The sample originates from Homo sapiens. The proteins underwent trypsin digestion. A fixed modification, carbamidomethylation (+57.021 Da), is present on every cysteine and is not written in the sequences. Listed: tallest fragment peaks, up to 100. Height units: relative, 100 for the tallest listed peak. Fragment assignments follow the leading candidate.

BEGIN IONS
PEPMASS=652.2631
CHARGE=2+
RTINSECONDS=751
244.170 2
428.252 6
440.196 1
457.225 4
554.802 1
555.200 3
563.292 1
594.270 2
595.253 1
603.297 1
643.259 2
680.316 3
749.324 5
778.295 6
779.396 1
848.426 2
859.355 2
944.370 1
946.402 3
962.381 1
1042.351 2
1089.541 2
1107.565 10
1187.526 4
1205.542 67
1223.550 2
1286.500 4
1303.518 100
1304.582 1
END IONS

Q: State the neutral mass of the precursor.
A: M = (m/z − 1.00728) × 2 = 1302.512 Da.

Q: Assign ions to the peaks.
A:
244.170	y2
428.252	y4
595.253	y5
749.324	y7
555.200	b4
779.396	y8-H3PO4
946.402	y9-H3PO4
457.225	b4-H3PO4
778.295	b7-H3PO4
962.381	b9-H3PO4
1042.351	b9-H2O
643.259	parent-H2O 2+
1303.518	parent

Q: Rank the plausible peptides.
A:
1. KMS[Phospho]QPGS[Phospho]PSPK, 99%

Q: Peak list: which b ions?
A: b4.